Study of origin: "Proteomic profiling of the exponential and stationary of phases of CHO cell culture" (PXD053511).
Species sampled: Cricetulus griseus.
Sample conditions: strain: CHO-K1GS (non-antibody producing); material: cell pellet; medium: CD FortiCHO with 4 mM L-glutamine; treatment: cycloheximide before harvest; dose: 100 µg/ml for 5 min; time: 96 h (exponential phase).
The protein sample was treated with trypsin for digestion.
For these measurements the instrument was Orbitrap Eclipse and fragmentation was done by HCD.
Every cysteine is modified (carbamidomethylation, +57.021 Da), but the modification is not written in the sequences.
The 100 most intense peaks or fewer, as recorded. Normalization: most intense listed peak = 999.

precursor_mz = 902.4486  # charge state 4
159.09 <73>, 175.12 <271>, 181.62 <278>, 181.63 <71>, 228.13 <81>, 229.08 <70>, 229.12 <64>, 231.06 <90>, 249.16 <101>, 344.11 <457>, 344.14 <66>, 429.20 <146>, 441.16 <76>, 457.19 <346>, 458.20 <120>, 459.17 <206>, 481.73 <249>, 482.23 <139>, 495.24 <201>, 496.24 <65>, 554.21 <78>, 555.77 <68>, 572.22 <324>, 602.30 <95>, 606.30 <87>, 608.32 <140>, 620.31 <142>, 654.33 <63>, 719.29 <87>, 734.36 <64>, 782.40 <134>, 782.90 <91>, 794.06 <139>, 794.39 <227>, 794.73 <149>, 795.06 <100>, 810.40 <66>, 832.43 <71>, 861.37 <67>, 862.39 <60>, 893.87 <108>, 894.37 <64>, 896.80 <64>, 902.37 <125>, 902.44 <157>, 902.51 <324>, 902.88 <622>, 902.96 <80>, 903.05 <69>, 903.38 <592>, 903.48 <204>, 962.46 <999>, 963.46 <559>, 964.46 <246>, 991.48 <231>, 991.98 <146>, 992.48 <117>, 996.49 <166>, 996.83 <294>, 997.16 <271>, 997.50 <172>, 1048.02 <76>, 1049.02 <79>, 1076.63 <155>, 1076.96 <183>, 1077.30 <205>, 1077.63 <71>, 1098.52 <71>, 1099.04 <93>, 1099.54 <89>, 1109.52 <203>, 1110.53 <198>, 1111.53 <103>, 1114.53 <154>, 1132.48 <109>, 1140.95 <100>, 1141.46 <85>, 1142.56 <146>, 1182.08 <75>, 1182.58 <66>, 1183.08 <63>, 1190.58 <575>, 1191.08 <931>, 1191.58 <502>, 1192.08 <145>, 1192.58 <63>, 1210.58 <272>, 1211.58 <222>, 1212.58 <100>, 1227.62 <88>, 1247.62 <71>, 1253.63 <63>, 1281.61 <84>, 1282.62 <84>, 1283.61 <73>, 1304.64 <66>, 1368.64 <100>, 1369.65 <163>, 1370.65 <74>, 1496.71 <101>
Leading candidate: LYNQTPPWNLPSTLSTQSSTHSFDSDLESLLK - 90%
Modified residues: none
Theoretical neutral mass: 3605.7526 Da
Precursor mass error: +3.5 ppm
Explained intensity: 36%
Backbone bonds with an ion: 6 of 31
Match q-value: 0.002
Neutral mass: 3605.765 Da
Stretches of unproven order: L1-T5, P6-N9, P11-T13, S15-H21, S22-K32
Ions assigned: y22++ iso1 1191.08; y22++ 1190.58; y22++ iso2 1191.58; y27+++ iso1 996.83; b10-NH3 1210.58; y27+++ iso2 997.16; y18++ 991.48; y22+++ iso1 794.39; b10-NH3 iso1 1211.58; int. PPWN 495.24; y27+++ iso3 997.50; y27+++ 996.49; prec++++ 902.44; b9 1114.53; y22+++ iso2 794.73; y18++ iso1 991.98; y22++ iso3 1192.08; b5 620.31; int. PPWNL 608.32; y22+++ 794.06; y18++ iso2 992.48; a2 249.16; y22+++ iso3 795.06; b10-NH3 iso2 1212.58; b5-H2O 602.30; b10 1227.62; y19++ 1048.02; imm. W 159.09; int. PPWN iso1 496.24; y11 1253.63